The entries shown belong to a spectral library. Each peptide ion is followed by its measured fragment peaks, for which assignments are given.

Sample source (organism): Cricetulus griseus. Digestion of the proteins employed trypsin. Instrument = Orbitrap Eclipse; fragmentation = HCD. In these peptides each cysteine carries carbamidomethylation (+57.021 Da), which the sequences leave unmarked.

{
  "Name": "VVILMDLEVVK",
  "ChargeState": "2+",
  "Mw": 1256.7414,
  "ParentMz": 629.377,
  "peakList": [[136.08, 88], [143.12, 571], [147.11, 146, "y1"], [171.11, 236], [171.15, 1000, "a2"], [173.13, 58], [175.12, 62], [185.16, 104, "internal VI-CO"], [199.14, 936, "b2"], [199.18, 256, "internal IL-CO"], [201.12, 138, "internal DL-CO"], [213.16, 58, "internal VI"], [225.16, 47], [227.18, 162, "internal IL"], [229.12, 97, "internal DL"], [246.18, 54, "y2"], [267.20, 61], [270.18, 84], [286.14, 50], [312.23, 256, "b3"], [342.20, 46, "internal LEV"], [345.25, 82, "y3"], [358.16, 57, "internal DLE"], [360.16, 53, "internal LMD"], [425.31, 50, "b4"], [457.23, 69, "internal DLEV"], [473.25, 58, "internal ILMD"], [474.29, 56, "y4"], [489.20, 81, "internal MDLE"], [548.30, 67], [558.31, 50], [571.32, 53], [586.32, 51], [587.37, 124, "y5"], [588.27, 60], [602.29, 71], [659.35, 66], [701.35, 94], [702.40, 201, "y6"], [712.39, 51], [712.91, 46], [715.37, 54], [716.38, 71], [732.43, 72], [744.40, 136], [744.90, 150], [768.42, 54], [772.43, 51], [777.42, 78], [799.92, 73], [800.41, 114], [804.39, 57], [808.92, 100], [809.42, 130], [814.43, 48], [833.44, 663, "y7"], [858.45, 49], [858.95, 80], [869.49, 115], [871.50, 56], [946.53, 495, "y8"], [968.55, 49], [1059.61, 505, "y9"], [1170.64, 59]]
}
Chance of being right: 0.99

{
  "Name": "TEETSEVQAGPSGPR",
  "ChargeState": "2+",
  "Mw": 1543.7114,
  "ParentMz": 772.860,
  "peakList": [[171.08, 34], [175.12, 46, "y1"], [185.09, 77, "internal PS"], [199.07, 43, "internal SE-H2O"], [200.10, 62, "internal QA"], [201.09, 54], [203.10, 437, "a2"], [213.09, 113, "b2-H2O"], [217.08, 48, "internal SE"], [231.10, 635, "b2"], [254.11, 32], [259.09, 32, "internal EE"], [272.12, 153], [272.17, 45, "y2"], [300.12, 77], [307.14, 56], [311.13, 39], [316.15, 35, "internal SEV"], [329.19, 117, "y3"], [342.13, 69, "b3-H2O"], [343.16, 63], [360.14, 270, "b3"], [360.19, 45], [411.15, 45], [417.20, 39, "internal TSEV"], [422.21, 36], [429.16, 101], [443.18, 76, "b4-H2O"], [447.17, 51, "internal EETS"], [458.19, 33], [461.19, 107, "b4"], [479.19, 34], [512.20, 87], [513.28, 238, "y5"], [525.27, 33], [528.23, 84], [530.21, 107, "b5-H2O"], [548.22, 44, "b5"], [566.22, 71], [570.30, 871, "y6"], [641.23, 52], [641.34, 687, "y7"], [659.25, 180, "b6-H2O"], [677.27, 81, "b6"], [740.31, 34], [746.31, 46], [752.37, 121, "y8-NH3"], [755.41, 54], [758.32, 48, "b7-H2O"], [763.85, 66, "parent-H2O²⁺"], [764.32, 761], [769.39, 1000, "y8"], [776.33, 70, "b7"], [781.39, 36], [868.46, 717, "y9"], [975.44, 48], [997.50, 371, "y10"], [1017.46, 237], [1066.53, 37, "y11-H2O"], [1074.49, 355], [1084.54, 608, "y11"], [1185.57, 474, "y12"], [1296.61, 41, "y13-H2O"], [1314.62, 339, "y13"]]
}
Chance of being right: 0.99